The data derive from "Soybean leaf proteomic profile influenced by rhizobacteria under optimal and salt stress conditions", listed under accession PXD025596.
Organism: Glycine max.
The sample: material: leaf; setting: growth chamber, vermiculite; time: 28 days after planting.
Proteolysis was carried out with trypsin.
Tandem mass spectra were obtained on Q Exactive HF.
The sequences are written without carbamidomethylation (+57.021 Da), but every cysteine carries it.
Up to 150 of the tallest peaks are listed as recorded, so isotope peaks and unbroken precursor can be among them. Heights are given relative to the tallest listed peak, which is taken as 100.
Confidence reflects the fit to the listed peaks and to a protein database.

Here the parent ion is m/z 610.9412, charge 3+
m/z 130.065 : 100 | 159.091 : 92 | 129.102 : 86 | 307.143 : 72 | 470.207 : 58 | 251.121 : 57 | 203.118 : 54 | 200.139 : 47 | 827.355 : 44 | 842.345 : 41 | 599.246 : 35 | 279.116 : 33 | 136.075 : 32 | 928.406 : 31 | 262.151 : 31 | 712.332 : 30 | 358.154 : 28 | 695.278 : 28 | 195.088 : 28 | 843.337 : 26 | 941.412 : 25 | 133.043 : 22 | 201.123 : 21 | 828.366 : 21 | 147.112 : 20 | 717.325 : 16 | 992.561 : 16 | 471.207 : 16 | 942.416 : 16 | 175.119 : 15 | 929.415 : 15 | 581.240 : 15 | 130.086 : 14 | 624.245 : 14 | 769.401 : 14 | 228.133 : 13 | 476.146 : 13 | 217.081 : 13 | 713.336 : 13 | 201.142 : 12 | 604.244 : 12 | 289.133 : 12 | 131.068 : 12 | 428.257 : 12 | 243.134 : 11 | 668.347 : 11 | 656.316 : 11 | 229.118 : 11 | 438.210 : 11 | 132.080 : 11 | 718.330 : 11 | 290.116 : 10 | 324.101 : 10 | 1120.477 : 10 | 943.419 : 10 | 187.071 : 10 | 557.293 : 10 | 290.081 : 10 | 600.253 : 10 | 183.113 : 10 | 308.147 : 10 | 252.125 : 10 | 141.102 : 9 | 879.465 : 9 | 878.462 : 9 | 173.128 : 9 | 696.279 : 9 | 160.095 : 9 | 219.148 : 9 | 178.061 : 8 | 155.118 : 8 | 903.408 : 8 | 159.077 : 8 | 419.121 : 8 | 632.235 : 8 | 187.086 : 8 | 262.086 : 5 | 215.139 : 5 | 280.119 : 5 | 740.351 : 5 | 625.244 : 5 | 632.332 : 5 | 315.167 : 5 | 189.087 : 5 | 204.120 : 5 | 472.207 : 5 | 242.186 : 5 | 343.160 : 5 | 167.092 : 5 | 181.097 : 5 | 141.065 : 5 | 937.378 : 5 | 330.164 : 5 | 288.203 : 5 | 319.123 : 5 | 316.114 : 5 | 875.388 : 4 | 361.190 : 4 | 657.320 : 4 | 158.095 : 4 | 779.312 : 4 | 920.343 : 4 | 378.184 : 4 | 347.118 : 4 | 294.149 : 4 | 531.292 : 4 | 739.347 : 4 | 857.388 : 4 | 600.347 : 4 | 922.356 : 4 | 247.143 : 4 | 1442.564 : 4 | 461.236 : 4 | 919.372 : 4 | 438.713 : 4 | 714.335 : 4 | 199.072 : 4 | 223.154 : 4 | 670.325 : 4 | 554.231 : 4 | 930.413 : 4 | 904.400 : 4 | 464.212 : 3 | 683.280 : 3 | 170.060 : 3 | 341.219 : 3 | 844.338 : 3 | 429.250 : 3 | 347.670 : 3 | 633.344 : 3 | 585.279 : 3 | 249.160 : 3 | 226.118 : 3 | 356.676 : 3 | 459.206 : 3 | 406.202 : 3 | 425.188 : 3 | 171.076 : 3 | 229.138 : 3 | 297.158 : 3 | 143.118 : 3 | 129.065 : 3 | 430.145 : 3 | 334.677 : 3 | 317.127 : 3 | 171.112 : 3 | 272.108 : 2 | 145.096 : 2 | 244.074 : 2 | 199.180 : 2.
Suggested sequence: IKGEECWTDLEYCK [99%]
Chemical formula: C79H119N19O27S2
Theoretical neutral mass: 1829.7964 Da
Precursor mass error: +2.9 ppm
Order not fixed by the main ion series: I1-K2, G3-E5
Labelled peaks:
- y1, 147.11
- y2, 307.14
- y3, 470.21
- y4, 599.25
- y5, 712.33
- y6, 827.36
- y7, 928.41
- b2, 242.19
- b5, 557.29
- b6, 717.33
- b7, 903.41
- y1-18, 129.10
- y1-17, 130.09
- y2-18, 289.13
- y2-17, 290.12
- y4-18, 581.24
- b3-18^2+, 141.10
- int KGE, 315.17
- int GEE, 316.11
- int TDL, 330.16
- int EEC, 419.12
- int TDLE, 459.21
- int GEEC, 476.15
- immonium C(cam), 133.04
- immonium Y, 136.08
- immonium W, 159.09
- immonium W iso1, 160.10
- y2 iso1, 308.15
- y3 iso1, 471.21
- y3 iso2, 472.21
- y4 iso1, 600.25
- y5 iso1, 713.34
- y5 iso2, 714.34
- b6 iso1, 718.33
- y7 iso1, 929.42
- y7 iso2, 930.41
Probable co-eluting peptide: FMVFACSDSR (2+), giving y1 175.12, y2 262.15, b2 279.12, b3 378.18, y4 464.21, y6 695.28, y7 842.35, y8 941.41